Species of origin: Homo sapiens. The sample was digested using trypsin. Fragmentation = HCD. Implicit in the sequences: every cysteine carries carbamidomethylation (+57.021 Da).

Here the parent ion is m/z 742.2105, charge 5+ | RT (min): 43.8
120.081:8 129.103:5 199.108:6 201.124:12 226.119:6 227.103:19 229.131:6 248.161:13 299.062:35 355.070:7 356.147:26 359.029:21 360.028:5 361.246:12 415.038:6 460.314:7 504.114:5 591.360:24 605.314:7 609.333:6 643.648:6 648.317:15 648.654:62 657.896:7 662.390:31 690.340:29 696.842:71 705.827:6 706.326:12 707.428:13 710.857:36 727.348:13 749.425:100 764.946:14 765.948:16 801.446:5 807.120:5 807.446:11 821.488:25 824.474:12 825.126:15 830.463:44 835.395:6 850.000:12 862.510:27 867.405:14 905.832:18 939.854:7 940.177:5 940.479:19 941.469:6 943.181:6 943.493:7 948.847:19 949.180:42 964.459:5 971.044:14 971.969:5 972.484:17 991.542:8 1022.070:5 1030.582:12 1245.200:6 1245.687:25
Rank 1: VVEKKTKPYIQVDIGGGQTKTFAPEEISAMVLTK picked at isotope +1
ID confidence: fairly confident, 90%
Competing matches: none found
Elemental formula: C167H277N41O51S
Monoisotopic mass: 3705.0063 Da
Bond coverage: 15 of 33
Protein: Endoplasmic reticulum chaperone BiP (HSPA5, P11021)
Organism: Homo sapiens
Residues whose order the peaks leave open: V1-Q11, G16-Q18, T19-A23, P24-E25, T33-K34
Identified fragments: 120.081 -> imm(F), 129.103 -> y1-H2O+, 248.161 -> y2+, 356.147 -> internal PEE, 361.246 -> y3+, 460.314 -> y4+, 591.360 -> y5+, 609.333 -> y11++, 657.896 -> b11++, 662.390 -> y6+, 707.428 -> b12++, 749.425 -> y7+, 764.946 -> b13++, 821.488 -> b14++, 830.463 -> b23+++, 850.000 -> b15++, 862.510 -> y8+, 905.832 -> b25+++, 948.847 -> b26+++, 949.180 -> b26+++ 13C, 971.044 -> b18++, 991.542 -> y9+, 1245.200 -> b23++